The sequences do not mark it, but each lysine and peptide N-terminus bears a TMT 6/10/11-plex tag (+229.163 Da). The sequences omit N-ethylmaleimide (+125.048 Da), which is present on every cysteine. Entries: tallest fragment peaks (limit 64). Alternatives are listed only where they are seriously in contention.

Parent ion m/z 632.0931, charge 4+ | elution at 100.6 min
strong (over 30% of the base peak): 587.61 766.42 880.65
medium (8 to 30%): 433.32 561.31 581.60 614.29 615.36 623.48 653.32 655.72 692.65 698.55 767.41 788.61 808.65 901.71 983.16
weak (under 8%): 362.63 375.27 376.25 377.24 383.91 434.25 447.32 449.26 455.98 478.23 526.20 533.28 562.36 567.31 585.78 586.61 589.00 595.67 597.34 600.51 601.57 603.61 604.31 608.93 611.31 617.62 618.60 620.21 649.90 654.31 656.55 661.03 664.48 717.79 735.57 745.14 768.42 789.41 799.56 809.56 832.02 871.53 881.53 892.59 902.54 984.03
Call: FEFIPSPGNHFIWYQGK
Certainty: 0.99
Also possible: none
Chemical formula: C118[13C]8H175N25[15N]2O28; Theoretical neutral mass: 2524.3309 Da; Intensity explained: 58%; Cleavages seen: 9 of 16; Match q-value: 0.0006; Source protein: Mitochondrial chaperone BCS1 (Bcs1l, Q9CZP5); Species: Mus musculus; Precursor neutral mass: 2524.343 Da; Order taken from the database: F1-F3, P7-I12
Marked peaks: 587.61: y13+++, 880.65: y13++, 766.42: b4+, 901.71: b13++, 433.32: y2+, 808.65: b12++, 767.41: b4+ 13C, 653.32: b3+, 788.61: y11++, 561.31: y3+, 983.16: b14++, 376.25: y1+, 434.25: y2+ 13C, 832.02: y12++, 478.23: a2+, 562.36: y3+ 13C

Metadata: This sample is of Mus musculus origin. Digest: trypsin. These are CID spectra acquired on LTQ Orbitrap Velos. The fragment scans are low resolution (about ±0.5 m/z).